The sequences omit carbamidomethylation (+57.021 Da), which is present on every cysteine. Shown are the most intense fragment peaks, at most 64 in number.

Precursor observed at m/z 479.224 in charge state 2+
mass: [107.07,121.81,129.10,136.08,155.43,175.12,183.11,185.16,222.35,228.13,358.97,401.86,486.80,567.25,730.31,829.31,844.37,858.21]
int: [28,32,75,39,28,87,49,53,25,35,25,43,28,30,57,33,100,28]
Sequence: INYNYDR, probability 0.99
Formula: C42H60N12O14 | Intensity explained: 44% | Bond coverage: 4 of 6 | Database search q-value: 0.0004 | Observed mass: 956.433 Da | Order taken from the database: N4-D6
Matched peaks: {"844.37": "y(6)", "175.12": "y(1)", "730.31": "y(5)", "136.08": "imm. Y", "228.13": "b(2)", "567.25": "y(4)"}

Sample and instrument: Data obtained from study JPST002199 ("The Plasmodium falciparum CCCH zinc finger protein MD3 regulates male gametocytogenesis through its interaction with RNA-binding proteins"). Digestion of the proteins employed trypsin. These are HCD spectra.